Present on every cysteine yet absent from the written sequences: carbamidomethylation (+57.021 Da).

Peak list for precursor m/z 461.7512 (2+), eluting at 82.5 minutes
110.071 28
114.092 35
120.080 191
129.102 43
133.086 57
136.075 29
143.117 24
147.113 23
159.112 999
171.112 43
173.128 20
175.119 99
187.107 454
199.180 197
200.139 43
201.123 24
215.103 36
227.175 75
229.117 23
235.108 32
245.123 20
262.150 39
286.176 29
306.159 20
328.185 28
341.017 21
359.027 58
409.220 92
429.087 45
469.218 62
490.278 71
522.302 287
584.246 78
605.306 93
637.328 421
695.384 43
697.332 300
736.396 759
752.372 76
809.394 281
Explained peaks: immonium F at 120.080, a2 at 159.112, y1 at 175.119, b2 at 187.107, int(DL-CO) at 201.123, int(VD) at 215.103, int(DL) at 229.117, int(FS) at 235.108, y2-NH3 at 245.123, y2 at 262.150, b3 at 286.176, int(VDL) at 328.185, y3 at 409.220, y4 at 522.302, y5 at 637.328, y6 at 736.396
Interpretation: SVVDLFSR
How sure: 0.99
Alternative assignments: nothing close
Modifications: none
Theoretical neutral mass: 921.4920 Da
Error: -4.5 ppm
Bonds covered: 6 of 7
Protein match: N-acetyltransferase family 8 member 7 (LOC100767690, G3HYC0)
Protein positions: 16-23
Organism: Cricetulus griseus
Observed mass: 921.488 Da
Residues the ladder does not order: S1-V2
Probable second peptide in the scan: IGFDAIMR (2+), giving b2 at 171.112, y2 at 306.159, y4 at 490.278, y5 at 605.306, y6 at 752.372, y7 at 809.394

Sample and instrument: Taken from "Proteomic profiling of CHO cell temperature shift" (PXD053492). The sample material stems from Cricetulus griseus. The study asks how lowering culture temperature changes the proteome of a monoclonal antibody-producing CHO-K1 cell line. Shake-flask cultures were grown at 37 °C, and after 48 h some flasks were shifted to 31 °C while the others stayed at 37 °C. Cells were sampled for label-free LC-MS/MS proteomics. Recorded for this sample: strain: CHO-K1 (monoclonal antibody producing); material: cells; medium: SFM-II; treatment: temperature shift to 31 °C. Proteolysis was carried out with trypsin. The instrument was Orbitrap Eclipse, and the fragmentation method was HCD.